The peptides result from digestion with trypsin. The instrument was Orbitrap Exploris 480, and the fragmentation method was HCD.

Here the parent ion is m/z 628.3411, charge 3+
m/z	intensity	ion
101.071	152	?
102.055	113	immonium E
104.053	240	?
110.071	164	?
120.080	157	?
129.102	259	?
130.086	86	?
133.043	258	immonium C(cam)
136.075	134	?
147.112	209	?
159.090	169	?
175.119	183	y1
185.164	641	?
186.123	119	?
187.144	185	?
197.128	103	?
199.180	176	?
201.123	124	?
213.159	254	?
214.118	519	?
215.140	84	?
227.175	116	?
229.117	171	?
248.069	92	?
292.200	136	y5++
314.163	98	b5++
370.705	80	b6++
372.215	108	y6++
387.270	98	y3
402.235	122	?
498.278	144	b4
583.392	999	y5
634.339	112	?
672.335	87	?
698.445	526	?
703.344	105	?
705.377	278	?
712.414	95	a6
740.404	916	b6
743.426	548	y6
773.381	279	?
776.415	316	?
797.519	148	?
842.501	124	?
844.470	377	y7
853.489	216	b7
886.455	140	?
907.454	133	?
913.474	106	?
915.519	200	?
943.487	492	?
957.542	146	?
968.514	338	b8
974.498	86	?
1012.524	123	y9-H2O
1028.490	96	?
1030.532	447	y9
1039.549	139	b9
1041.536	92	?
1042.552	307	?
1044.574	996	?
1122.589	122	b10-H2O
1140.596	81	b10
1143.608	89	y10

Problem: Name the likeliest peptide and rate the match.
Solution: RNNIEIIDATC(+57.02)PVVLR (confidence 0.99)
Probable second peptide in the scan: MNKSELISAMAAESGLTK (3+, m/z 627.65): 147.11 -> y1, 634.34 -> y6, 703.34 -> b6, 705.38 -> y7, 776.42 -> y8, 907.45 -> y9, 974.50 -> b9